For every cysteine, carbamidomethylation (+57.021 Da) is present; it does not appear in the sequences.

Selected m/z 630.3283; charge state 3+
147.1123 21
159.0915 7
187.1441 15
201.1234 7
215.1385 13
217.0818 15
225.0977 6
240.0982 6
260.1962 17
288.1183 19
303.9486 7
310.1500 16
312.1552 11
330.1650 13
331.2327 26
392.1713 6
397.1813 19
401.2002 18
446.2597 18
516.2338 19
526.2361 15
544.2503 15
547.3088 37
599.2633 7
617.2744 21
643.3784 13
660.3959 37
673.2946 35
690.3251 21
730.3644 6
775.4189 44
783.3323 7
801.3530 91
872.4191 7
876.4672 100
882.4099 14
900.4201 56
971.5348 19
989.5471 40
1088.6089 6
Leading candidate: TAHSFEQVLTDITDAIK
Assignment confidence: confident, 99%
Not ruled out: none
Modified residues: none; Elemental formula: C83H133N21O29; Calculated mass: 1887.9578 Da; Precursor mass error: +2.8 ppm; Intensity explained: 87%; Bond coverage: 14 of 16; Protein: Serine/threonine-protein kinase DCLK1 (DCLK1, O15075); Residues: 209-225; Species: Homo sapiens; Residues the ladder does not order: T1-H3
Fragment ions: y(8) (876.4672), b(7) (801.3530), b(8) (900.4201), y(7) (775.4189), y(9) (989.5471), y(6) (660.3959), y(5) (547.3088), b(6) (673.2946), y(3) (331.2327), y(1) (147.1123), internal TDA (288.1183), b(4) (397.1813), y(9)-H2O (971.5348), y(4) (446.2597), internal ITDA (401.2002), y(2) (260.1962), b(3) (310.1500), b(5) (544.2503), internal LT-CO (187.1441), internal TD (217.0818), b(5)-H2O (526.2361), b(8)-H2O (882.4099), internal LT (215.1385), internal LTD (330.1650), internal LTD-H2O (312.1552), b(7)-H2O (783.3323), a(8) (872.4191), b(7)-H2O++ (392.1713), y(10) (1088.6089), internal HS (225.0977)

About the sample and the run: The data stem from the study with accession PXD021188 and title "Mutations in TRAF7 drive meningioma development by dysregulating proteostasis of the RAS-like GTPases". The biological material was derived from Homo sapiens. Recorded for this sample: material: primary meningeal cells; extract: tryptic digest, total proteome. Peptides were produced with trypsin as the protease. The measurements were made on Q Exactive HF.